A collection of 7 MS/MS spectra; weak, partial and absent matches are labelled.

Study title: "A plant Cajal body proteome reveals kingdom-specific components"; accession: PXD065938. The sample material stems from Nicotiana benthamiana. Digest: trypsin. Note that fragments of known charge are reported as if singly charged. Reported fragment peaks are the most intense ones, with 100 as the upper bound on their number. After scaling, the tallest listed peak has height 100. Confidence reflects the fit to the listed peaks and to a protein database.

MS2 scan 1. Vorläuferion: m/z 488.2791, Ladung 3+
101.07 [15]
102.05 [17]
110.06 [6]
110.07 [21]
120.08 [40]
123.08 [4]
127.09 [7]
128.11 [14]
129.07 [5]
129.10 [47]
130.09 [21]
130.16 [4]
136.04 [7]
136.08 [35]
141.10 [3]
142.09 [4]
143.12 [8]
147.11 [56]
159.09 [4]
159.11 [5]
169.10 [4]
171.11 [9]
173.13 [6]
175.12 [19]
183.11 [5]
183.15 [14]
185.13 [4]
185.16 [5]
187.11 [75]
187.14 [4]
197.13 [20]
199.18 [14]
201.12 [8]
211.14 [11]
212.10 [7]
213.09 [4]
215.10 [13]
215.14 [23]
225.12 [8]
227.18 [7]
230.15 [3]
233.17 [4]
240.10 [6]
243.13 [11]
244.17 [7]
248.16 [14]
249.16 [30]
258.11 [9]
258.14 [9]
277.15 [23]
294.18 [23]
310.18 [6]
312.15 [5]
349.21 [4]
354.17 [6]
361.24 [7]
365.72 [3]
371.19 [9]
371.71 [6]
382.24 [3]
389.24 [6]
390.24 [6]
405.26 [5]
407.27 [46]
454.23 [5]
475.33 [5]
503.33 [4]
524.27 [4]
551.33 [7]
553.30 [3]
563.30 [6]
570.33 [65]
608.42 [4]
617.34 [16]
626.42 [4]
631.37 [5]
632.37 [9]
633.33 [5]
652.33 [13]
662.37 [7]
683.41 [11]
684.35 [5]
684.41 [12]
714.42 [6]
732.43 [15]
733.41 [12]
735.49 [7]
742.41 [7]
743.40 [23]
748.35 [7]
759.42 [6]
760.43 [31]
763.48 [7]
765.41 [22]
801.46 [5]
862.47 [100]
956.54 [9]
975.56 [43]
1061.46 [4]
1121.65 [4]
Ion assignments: 147.11 = y1 +K, 248.16 = y2 +T, 349.21 = y3 +T, 563.30 = y5 +DV, 662.37 = y6 +V, 733.41 = y7 +A, 405.26 = b3 +[Delta:H(2)C(2)]-LKH, 617.34 = b5 +PD, 365.72 = b6²⁺ +L, 801.46 = b7 +A, 129.10 = y1-H2O, 130.09 = y1-NH3, 230.15 = y2-H2O, 110.07 = immonium H
Candidate: [Delta:H(2)C(2)]-LKHPDLAVDVTTK
Confidence in the match: speculative, 35%

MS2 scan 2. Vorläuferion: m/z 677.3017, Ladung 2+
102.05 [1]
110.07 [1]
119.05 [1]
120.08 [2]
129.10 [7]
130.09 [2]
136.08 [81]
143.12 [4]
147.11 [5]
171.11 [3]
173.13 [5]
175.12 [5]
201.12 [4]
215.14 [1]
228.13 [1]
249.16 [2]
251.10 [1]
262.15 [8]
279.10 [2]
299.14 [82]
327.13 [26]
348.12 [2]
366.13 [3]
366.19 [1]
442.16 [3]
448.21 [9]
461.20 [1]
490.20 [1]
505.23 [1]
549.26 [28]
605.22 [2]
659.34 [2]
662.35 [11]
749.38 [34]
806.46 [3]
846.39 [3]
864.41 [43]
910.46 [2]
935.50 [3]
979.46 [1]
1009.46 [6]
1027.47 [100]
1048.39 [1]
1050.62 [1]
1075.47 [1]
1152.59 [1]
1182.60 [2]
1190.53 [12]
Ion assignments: nothing assigned
Candidate: unknown

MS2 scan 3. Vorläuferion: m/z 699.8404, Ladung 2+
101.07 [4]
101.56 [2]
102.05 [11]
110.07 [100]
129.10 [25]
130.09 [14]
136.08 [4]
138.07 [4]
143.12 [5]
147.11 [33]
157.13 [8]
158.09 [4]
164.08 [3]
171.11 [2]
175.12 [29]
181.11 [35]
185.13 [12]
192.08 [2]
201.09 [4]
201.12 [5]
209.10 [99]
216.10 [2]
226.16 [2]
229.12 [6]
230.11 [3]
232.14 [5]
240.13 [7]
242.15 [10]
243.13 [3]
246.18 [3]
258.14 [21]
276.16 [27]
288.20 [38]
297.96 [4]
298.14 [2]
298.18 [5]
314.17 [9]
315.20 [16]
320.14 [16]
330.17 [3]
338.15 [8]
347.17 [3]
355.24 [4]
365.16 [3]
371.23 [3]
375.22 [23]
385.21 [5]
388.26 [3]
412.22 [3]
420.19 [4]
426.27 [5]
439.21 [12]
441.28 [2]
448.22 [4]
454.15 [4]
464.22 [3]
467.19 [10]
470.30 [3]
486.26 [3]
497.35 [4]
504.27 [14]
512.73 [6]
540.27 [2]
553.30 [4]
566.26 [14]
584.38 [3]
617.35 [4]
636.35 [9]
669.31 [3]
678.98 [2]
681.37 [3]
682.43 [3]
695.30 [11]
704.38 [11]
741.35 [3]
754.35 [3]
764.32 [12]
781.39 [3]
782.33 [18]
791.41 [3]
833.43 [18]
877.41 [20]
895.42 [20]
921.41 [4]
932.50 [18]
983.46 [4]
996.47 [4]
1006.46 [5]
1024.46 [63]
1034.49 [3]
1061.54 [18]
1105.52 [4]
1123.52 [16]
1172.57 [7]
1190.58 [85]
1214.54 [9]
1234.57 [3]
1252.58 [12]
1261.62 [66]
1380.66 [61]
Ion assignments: nothing assigned
Candidate: unassigned

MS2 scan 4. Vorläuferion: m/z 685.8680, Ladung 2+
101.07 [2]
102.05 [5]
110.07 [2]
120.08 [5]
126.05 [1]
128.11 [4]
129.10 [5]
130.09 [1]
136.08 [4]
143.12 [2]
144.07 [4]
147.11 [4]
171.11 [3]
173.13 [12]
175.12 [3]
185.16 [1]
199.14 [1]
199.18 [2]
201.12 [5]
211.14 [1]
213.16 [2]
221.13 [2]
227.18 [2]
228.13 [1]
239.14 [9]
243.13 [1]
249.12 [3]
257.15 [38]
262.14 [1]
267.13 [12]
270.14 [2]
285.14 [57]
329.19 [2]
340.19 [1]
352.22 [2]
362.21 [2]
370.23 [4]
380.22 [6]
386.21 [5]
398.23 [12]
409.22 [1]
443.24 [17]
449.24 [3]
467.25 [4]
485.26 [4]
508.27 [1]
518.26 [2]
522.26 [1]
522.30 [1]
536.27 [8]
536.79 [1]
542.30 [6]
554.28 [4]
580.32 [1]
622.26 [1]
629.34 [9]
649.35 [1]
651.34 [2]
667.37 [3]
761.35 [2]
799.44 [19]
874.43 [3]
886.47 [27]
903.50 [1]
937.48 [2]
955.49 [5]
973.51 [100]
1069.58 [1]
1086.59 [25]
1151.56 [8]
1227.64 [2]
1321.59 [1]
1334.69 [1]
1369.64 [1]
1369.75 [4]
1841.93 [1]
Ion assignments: 175.12 = y1 +R, 329.19 = y3 +PG, 386.21 = y4 +G, 443.24 = y5 +G, 542.30 = y6 +V, 629.34 = y7 +S, 799.44 = y9 +LG, 886.47 = y10 +S, 973.51 = y11 +S, 1086.59 = y12 +I, 285.14 = b2 +[Acetyl]-EL, 398.23 = b3 +I, 485.26 = b4 +S, 955.49 = y11-H2O, 267.13 = b2-H2O, 380.22 = b3-H2O, 467.25 = b4-H2O, 554.28 = b5-H2O, 667.37 = b6-H2O, 144.07 = a1, 257.15 = a2, 370.23 = a3, 143.12 = int LG-CO, 171.11 = int LG, 173.13 = int IS-CO, 199.18 = int LI-CO, 201.12 = int IS, 227.18 = int LI, 102.05 = immonium E
Candidate: [Acetyl]-ELISSLGSVGGPGR
Confidence in the match: fair, 75%

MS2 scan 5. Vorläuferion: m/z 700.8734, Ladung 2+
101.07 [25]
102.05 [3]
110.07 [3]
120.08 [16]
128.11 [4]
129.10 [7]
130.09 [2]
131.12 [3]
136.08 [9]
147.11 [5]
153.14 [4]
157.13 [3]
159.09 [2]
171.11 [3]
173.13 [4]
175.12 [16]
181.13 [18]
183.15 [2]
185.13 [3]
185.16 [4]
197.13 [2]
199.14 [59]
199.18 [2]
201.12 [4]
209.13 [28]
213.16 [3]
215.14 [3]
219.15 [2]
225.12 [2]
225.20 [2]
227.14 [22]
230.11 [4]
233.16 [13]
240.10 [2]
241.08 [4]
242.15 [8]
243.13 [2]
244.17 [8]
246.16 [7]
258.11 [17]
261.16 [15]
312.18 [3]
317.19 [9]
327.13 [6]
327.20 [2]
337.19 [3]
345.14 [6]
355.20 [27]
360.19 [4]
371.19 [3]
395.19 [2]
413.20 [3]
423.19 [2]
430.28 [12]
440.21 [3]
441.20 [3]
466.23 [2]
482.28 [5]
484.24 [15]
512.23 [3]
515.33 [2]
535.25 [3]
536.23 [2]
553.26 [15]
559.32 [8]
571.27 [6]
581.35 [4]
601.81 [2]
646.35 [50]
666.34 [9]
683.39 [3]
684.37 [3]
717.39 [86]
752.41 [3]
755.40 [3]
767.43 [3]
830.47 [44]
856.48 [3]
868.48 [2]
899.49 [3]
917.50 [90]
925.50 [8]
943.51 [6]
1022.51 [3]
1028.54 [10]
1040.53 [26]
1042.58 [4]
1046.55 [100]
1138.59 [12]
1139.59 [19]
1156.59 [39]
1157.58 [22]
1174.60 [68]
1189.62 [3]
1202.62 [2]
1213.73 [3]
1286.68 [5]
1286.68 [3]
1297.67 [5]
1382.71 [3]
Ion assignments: 175.12 = y1 +R, 246.16 = y2 +A, 317.19 = y3 +A, 430.28 = y4 +L, 559.32 = y5 +E, 646.35 = y6 +S, 717.39 = y7 +A, 830.47 = y8 +L, 917.50 = y9 +S, 1046.55 = y10 +E, 1174.60 = y11 +Q, 227.14 = b2 +[Acetyl]-AL, 355.20 = b3 +Q, 484.24 = b4 +E, 571.27 = b5 +S, 755.40 = b7 +LA, 899.49 = y9-H2O, 1028.54 = y10-H2O, 1156.59 = y11-H2O, 1157.58 = y11-NH3, 209.13 = b2-H2O, 337.19 = b3-H2O, 466.23 = b4-H2O, 553.26 = b5-H2O, 666.34 = b6-H2O, 199.14 = a2, 327.20 = a3, 157.13 = int LA-CO, 173.13 = int SL-CO, 185.13 = int LA, 201.12 = int SL, 215.14 = int EL-CO, 225.12 = int EL-H2O, 230.11 = int QE-CO, 240.10 = int QE-H2O, 242.15 = int LQ, 243.13 = int EL, 258.11 = int QE, 327.13 = int QES-H2O, 345.14 = int QES, 371.19 = int LQE, 101.07 = immonium Q, 102.05 = immonium E
Candidate: [Acetyl]-ALQESLASELAAR
Confidence in the match: fair, 70%

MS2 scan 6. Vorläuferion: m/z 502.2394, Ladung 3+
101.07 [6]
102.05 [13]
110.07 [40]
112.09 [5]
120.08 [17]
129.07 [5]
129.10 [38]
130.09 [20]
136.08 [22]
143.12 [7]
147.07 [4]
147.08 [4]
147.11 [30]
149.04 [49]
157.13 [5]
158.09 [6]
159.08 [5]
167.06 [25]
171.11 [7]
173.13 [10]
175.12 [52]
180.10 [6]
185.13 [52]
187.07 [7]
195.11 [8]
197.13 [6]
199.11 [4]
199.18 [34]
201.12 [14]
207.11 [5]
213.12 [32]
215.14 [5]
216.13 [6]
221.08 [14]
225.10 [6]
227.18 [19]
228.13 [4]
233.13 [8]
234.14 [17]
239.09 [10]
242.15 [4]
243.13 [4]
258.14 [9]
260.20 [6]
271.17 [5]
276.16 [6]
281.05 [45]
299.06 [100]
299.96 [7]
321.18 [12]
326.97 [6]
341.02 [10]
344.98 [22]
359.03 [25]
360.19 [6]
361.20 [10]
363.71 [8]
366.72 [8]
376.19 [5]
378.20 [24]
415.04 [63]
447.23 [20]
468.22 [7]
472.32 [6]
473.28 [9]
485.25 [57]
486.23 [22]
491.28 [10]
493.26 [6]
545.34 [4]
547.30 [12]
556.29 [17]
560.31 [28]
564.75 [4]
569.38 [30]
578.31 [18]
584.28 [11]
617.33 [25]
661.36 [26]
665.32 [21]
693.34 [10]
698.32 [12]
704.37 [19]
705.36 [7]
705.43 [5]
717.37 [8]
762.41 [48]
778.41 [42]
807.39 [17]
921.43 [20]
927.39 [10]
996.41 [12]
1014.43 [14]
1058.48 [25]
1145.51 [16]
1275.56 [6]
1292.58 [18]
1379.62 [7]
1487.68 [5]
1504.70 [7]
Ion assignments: 147.11 = y1 +K, 234.14 = y2 +S, 321.18 = y3 +S, 378.20 = y4 +G, 491.28 = y5 +L, 578.31 = y6 +S, 693.34 = y7 +D, 807.39 = y8 +N, 921.43 = y9 +N, 1058.48 = y10 +H, 1145.51 = y11 +S, 1292.58 = y12 +F, 1379.62 = y13 +S, 213.12 = b2 +[Delta:H(2)C(2)]-VS, 360.19 = b3 +F, 584.28 = b5 +SH, 698.32 = b6 +N, 927.39 = b8 +ND, 1014.43 = b9 +S, 129.10 = y1-H2O, 130.09 = y1-NH3, 216.13 = y2-H2O, 564.75 = y11-NH3²⁺, 1275.56 = y12-NH3, 195.11 = b2-H2O, 996.41 = b9-H2O, 185.13 = a2, 556.29 = a5, 1504.70 = precursor, 258.14 = int SLG, 110.07 = immonium H, 120.08 = immonium F
Candidate: [Delta:H(2)C(2)]-VSFSHNNDSLGSSK
Confidence in the match: good, 85%
Theoretical neutral mass: 1503.6954 Da | Explained intensity: 33% | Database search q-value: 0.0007

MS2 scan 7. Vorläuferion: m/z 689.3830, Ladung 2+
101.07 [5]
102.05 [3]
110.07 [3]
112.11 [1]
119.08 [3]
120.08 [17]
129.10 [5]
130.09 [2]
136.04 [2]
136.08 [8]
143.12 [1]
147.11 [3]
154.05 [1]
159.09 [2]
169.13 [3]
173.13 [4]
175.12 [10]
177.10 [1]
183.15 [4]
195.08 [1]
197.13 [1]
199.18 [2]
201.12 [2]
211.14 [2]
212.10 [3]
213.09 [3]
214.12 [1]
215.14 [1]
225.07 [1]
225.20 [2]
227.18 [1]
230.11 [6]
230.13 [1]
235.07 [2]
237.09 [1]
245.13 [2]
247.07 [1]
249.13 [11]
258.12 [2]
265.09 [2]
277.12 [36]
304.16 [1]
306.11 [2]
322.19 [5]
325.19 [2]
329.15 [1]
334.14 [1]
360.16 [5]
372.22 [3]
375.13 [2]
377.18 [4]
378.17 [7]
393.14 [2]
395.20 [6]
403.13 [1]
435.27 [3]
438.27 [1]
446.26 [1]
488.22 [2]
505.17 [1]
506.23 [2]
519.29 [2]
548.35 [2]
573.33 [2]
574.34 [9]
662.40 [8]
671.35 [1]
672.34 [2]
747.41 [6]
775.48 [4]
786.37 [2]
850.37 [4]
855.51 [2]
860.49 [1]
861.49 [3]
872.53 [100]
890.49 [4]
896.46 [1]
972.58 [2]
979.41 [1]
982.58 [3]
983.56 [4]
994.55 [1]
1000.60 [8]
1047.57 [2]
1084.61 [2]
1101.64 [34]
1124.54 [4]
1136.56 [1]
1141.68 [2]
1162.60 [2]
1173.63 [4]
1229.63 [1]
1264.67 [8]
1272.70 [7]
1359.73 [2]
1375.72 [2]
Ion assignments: 175.12 = y1 +R, 322.19 = y2 +F, 435.27 = y3 +I, 548.35 = y4 +L, 662.40 = y5 +N, 775.48 = y6 +I, 872.53 = y7 +P, 1000.60 = y8 +Q, 1101.64 = y9 +T, 1264.67 = y10 +M[Dioxidation], 277.12 = b2 +IM[Dioxidation], 378.17 = b3 +T, 506.23 = b4 +Q, 855.51 = y7-NH3, 983.56 = y8-NH3, 1084.61 = y9-NH3, 360.16 = b3-H2O, 488.22 = b4-H2O, 249.13 = a2, 183.15 = int PI-CO, 199.18 = int LI-CO, 211.14 = int PI, 212.10 = int TQ-H2O, 227.18 = int LI, 230.11 = int TQ, 237.09 = int M[Dioxidation]T-CO, 247.07 = int M[Dioxidation]T-H2O, 265.09 = int M[Dioxidation]T, 325.19 = int PIN, 375.13 = int M[Dioxidation]TQ-H2O, 393.14 = int M[Dioxidation]TQ, 438.27 = int PINL, 101.07 = immonium Q, 120.08 = immonium F
Candidate: IM[Dioxidation]TQPINLIFR
Confidence in the match: good, 90%
Theoretical neutral mass: 1376.7486 Da | Explained intensity: 66% | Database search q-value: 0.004